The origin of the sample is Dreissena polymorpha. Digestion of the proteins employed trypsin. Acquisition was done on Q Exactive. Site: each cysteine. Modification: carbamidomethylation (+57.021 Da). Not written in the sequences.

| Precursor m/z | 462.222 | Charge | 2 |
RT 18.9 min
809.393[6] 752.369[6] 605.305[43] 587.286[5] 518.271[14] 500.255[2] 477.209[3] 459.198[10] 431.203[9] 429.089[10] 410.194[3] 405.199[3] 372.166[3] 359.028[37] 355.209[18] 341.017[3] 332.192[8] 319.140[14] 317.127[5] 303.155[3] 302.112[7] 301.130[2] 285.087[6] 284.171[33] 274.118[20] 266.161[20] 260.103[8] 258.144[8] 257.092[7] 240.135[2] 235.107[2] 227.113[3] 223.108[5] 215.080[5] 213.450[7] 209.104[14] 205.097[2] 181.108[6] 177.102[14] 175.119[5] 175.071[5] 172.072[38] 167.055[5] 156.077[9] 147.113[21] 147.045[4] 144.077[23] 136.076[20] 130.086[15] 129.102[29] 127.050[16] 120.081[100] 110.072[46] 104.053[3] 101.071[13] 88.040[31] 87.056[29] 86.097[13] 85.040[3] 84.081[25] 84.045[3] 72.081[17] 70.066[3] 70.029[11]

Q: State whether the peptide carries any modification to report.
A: Negative.

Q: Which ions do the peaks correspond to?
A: [(120.081, "imm(F)"), (110.072, "imm(H)"), (605.305, "y_5"), (172.072, "b_2"), (284.171, "y_2"), (87.056, "a_1"), (129.102, "y_1-H2O"), (84.081, "imm(K-NH3)"), (144.077, "a_2"), (147.113, "y_1"), (266.161, "y_2-H2O"), (136.076, "imm(Y)"), (355.209, "y_3"), (130.086, "y_1-NH3"), (209.104, "internal-AH"), (518.271, "y_4"), (177.102, "internal-GF-CO"), (319.140, "b_3"), (459.198, "internal-SYAH"), (302.112, "b_3-NH3"), (809.393, "y_7"), (181.108, "internal-AH-CO"), (752.369, "y_6"), (372.166, "internal-YAH"), (405.199, "y_7^2+"), (303.155, "y_5^2+"), (301.130, "b_3-H2O"), (205.097, "internal-GF"), (235.107, "internal-FS")]

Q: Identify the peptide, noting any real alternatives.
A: NGFSYAHK
Certainty: confident
Other possibilities: none close